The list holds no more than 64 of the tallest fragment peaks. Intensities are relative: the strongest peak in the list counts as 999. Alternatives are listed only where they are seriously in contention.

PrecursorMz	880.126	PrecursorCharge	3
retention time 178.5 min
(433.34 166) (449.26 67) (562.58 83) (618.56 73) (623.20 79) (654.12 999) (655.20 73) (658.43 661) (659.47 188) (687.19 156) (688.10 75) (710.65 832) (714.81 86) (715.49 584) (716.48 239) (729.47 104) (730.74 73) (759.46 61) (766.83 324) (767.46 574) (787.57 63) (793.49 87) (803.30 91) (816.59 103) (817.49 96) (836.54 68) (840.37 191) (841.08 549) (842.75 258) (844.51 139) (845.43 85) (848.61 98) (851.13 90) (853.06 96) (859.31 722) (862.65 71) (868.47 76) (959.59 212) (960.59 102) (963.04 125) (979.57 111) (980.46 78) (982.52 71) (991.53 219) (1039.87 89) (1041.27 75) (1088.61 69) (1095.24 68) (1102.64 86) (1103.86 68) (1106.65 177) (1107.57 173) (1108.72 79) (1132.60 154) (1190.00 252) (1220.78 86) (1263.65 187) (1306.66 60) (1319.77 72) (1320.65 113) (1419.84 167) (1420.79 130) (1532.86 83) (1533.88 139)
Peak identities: y(2) = 433.34, y(4) = 658.43, y(5) = 715.49, y(6) = 844.51, y(7) = 959.59, y(8) = 1106.65, b(5) = 816.59, b(6) = 979.57, b(9) = 1306.66, b(9)^2 = 654.12, b(10) = 1419.84, b(10)^2 = 710.65, b(11) = 1532.86, b(12)^2 = 840.37, b(16)^2 = 1039.87, y(8)-H2O = 1088.61, b(11)^2 or y(12)^2 = 766.83, y(4)+i = 659.47, y(5)+i = 716.48, y(6)+i = 845.43, y(7)+i = 960.59, b(6)+i = 980.46, b(10)+i = 1420.79
Candidates:
1. [TMT6plex]-TC[Carbamidomethyl]DPLYQQALLFDEGPQGK[TMT6plex]: 0.99
Mods: a TMT 6/10/11-plex tag on the N-terminus, carbamidomethylation on C2 and a TMT 6/10/11-plex tag on K19; Monoisotopic mass: 2637.3514 Da; Backbone bonds with an ion: 11 of 18; Protein match: Regulating synaptic membrane exocytosis protein 3 (RIMS3, Q9UJD0); Position in protein: 217-235; Organism: Homo sapiens; Measured neutral mass: 2637.356 Da

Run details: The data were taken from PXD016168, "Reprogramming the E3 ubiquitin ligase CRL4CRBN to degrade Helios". organism=Homo sapiens. Sample details: run type: fraction series; strain: Jurkat; material: cells; health: T-cell acute lymphoblastic leukemia cell line; time: 4 hours; tmt channels: vehicle (DMSO) x3, ALV1 1 µM, ALV2 1 µM; fraction: 16. Protein cleavage by trypsin. The spectra come from Orbitrap Fusion Lumos, and fragmentation was by CID. Fragment tolerance: 0.5 m/z.